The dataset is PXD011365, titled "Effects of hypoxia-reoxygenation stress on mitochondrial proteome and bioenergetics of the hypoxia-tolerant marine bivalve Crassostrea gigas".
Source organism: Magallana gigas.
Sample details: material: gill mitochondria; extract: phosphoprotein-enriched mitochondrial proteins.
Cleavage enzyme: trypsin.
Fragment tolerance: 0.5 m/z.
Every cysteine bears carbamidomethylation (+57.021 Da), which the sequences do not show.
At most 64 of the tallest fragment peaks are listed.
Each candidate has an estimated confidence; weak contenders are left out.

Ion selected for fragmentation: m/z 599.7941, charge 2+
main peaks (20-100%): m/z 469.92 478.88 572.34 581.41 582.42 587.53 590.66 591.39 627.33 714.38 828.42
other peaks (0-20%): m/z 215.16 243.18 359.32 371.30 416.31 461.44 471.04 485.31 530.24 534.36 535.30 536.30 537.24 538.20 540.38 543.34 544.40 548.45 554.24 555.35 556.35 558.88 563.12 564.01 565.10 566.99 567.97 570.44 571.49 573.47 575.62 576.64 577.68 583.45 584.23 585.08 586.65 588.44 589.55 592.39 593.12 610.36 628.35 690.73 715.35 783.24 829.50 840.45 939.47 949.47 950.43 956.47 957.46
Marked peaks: 359.32 y3+ +PSR, 416.31 y4+ +G, 530.24 y5+ +N, 627.33 y6+ +P, 714.38 y7+ +S, 828.42 y8+ +N, 956.47 y9+ +Q, 478.88 y9++, 543.34 y10++ +E, 243.18 b2+ +LE, 371.30 b3+ +Q, 485.31 b4+ +N, 572.34 b5+ +S, 840.45 b8+ +PNG, 610.36 y6-NH3+, 939.47 y9-NH3+, 469.92 y9-H2O++, 554.24 b5-H2O+, 555.35 b5-NH3+, 215.16 a2+, 590.66 p-H2O++, 556.35 b5-NH3+ M+1, 573.47 b5+ M+1, 628.35 y6+ M+1, 715.35 y7+ M+1, 829.50 y8+ M+1, 957.46 y9+ M+1
Top hit: LEQNSPNGPSR
How sure: very high, 99%
Mods: none
Molecular formula: C48H79N17O19
Mass error: -0.1 ppm
Intensity explained: 55%
Backbone bonds with an ion: 8 of 10
Residues whose order the peaks leave open: P9-R11